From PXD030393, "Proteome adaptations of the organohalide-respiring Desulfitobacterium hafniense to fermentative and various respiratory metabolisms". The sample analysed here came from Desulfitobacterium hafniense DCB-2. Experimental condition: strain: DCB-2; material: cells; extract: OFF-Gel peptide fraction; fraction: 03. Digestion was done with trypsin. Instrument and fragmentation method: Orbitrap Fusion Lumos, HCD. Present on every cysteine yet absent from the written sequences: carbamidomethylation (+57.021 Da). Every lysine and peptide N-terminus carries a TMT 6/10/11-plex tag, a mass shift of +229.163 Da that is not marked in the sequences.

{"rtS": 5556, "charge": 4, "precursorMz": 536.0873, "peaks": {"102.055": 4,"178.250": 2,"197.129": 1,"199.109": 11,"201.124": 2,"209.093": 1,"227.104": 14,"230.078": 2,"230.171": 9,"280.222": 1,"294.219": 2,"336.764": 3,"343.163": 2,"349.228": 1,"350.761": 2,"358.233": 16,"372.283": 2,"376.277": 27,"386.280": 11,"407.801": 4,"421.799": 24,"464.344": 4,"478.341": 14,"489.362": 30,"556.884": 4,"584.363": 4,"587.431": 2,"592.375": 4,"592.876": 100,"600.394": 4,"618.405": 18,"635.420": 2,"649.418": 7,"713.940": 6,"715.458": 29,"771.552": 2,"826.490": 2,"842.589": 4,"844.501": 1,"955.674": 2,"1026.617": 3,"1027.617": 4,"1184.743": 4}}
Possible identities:
1. KIAAINDLEPEIK | firm
Formula: C89[13C]12H172N19[15N]3O27; Calculated monoisotopic mass: 2140.3076 Da; Mass error: +5.8 ppm; Intensity explained: 91%; Protein match: Protein translocase subunit SecA (secA, Q24MT3); Protein's organism: Desulfitobacterium hafniense; Order not shown by the fragments: N6-D7
Labelled peaks: {"immonium E": 102.055, "int(EP-CO)": 199.109, "int(EP-H2O)": 209.093, "int(EP)": 227.104, "int(ND)": 230.078, "intact tag": 230.171, "b1²⁺": 294.219, "int(IND)": 343.163, "y4-H2O²⁺": 349.228, "b2²⁺": 350.761, "y4²⁺": 358.233, "y1": 376.277, "b3²⁺": 386.280, "b4²⁺": 421.799, "b5²⁺": 478.341, "y2": 489.362, "b7-NH3²⁺": 584.363, "b1": 587.431, "b7²⁺": 592.876, "y3-H2O": 600.394, "y3": 618.405, "b8²⁺": 649.418, "b9²⁺": 713.940, "y4": 715.458, "b3": 771.552, "y5-H2O": 826.490, "b4": 842.589, "y5": 844.501, "b5": 955.674, "b7": 1184.743}